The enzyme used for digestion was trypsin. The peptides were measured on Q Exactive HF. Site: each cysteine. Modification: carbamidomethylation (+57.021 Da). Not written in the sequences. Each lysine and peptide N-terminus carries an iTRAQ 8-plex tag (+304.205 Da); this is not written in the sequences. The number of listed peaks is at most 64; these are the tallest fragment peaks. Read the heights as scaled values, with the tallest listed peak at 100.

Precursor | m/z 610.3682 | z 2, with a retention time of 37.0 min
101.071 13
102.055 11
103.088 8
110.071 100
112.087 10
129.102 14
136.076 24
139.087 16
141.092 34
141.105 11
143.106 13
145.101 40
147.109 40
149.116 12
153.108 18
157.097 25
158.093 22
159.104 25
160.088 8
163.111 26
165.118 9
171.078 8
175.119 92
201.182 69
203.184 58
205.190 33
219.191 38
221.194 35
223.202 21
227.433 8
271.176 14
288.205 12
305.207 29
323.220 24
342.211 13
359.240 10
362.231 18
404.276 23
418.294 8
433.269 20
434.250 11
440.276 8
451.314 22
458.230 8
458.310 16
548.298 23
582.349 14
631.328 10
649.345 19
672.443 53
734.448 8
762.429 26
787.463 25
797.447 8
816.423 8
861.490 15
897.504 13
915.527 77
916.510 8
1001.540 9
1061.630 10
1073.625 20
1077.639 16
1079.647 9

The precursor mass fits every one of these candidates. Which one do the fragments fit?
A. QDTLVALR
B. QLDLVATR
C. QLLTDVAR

Best fit: A
Matched ions (b and y): 11 for A, 3 for B and 3 for C.

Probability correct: 0.99
Marked peaks:
mz,ion
101.071,Q immonium
112.087,R-NH3 immonium
158.093,y1-NH3
175.119,y1
271.176,y2-NH3
288.205,y2
342.211,y3-NH3
359.240,y3
433.269,b1
458.310,y4
548.298,b2
631.328,b3-H2O
649.345,b3
672.443,y6
762.429,b4
787.463,y7
861.490,b5
915.527,b6-NH3